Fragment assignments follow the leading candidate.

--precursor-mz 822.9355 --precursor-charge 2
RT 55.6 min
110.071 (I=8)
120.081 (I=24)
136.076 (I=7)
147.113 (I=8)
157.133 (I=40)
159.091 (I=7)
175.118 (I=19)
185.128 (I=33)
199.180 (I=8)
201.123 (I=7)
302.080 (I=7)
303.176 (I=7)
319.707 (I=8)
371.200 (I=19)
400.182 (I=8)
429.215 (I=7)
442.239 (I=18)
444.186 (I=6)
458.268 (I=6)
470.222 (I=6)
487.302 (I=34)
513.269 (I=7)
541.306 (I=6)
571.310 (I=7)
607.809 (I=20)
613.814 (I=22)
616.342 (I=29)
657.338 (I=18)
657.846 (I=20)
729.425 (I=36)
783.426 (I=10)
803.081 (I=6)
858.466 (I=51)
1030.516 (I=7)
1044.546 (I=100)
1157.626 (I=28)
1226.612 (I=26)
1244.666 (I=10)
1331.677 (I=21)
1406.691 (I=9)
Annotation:
175.12 → y1 +R
303.18 → y2 +Q
487.30 → y4 +AL
616.34 → y5 +Q[Deamidated]
729.43 → y6 +L
858.47 → y7 +E
1044.55 → y8 +W
1157.63 → y9 +L
1244.67 → y10 +S
1331.68 → y11 +S
185.13 → b2 +AL
657.34 → y11-18^2
657.85 → y11-17^2
470.22 → b5-18
157.13 → a2
201.12 → internal SL
429.22 → internal LWE
159.09 → imm(W)
Shortlist:
* ALESSLWELQ[Deamidated]ALQR (secure)
Modified residues: deamidation on Q10
Chemical formula: C73H117N19O24
Monoisotopic mass: 1643.8519 Da
Precursor error: +2.8 ppm
Explained intensity: 66%
Backbone bonds with an ion: 11 of 13
Protein: Nucleolar complex protein 4 homolog (NOC4L, Q9BVI4)
Position in protein: 430-443

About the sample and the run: Source species: Homo sapiens. Protein cleavage by trypsin. Peptide fragmentation: HCD.